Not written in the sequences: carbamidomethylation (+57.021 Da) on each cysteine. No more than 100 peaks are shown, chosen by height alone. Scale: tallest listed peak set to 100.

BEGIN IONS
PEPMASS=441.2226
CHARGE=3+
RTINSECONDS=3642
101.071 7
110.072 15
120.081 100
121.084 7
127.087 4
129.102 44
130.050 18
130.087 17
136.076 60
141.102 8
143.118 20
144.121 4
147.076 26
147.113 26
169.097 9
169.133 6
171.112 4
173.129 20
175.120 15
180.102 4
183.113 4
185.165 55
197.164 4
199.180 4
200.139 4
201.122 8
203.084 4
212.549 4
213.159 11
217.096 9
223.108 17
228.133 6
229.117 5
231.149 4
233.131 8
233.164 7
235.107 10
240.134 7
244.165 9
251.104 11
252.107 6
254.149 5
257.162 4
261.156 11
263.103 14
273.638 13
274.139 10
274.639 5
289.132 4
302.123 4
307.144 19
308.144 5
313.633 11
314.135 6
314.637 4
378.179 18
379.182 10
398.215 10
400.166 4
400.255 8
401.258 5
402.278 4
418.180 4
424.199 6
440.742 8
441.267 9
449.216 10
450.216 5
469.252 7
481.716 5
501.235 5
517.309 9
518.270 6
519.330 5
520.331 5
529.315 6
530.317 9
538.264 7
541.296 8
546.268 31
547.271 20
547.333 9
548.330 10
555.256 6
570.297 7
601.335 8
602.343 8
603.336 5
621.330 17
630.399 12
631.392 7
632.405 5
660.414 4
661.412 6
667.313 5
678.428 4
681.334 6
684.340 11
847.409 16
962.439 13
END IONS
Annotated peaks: imm F 120.081, imm Y 136.076, a2 185.165, y1-H2O 129.102, y1 147.113, y1-NH3 130.087, y7 847.409, imm H 110.072, y8 962.439, y6 684.340, y2 261.156, b2 213.159, y3 398.215, y5 570.297, imm F iso1 121.084, y4 469.252, y7²⁺ 424.199, y9²⁺ 555.256, y8²⁺ 481.716, y6-NH3 667.313
Interpretation: VIFDYNTAHNK
Confidence in the match: almost certain, 99%
Elemental formula: C60H88N16O18; Theoretical neutral mass: 1320.6463 Da; Mass error: -0.2 ppm; Cleavages seen: 9 of 10; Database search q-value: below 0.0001; Protein's organism: Mus musculus
Looks chimeric with: KATVFLNPAACK/3 at m/z 440.58, with b2 200.139, y2 307.144, y3 378.179, b4 400.255, y4 449.216, y5 546.268

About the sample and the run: The specimen is from Mus musculus. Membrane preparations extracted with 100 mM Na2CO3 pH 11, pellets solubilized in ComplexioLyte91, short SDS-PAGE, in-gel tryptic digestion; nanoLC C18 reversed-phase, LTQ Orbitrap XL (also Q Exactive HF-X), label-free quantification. Experimental condition: genotype: wild type; material: spleen; extract: integral membrane fraction (carbonate-extracted); time: adult. Proteins were cut into peptides with trypsin.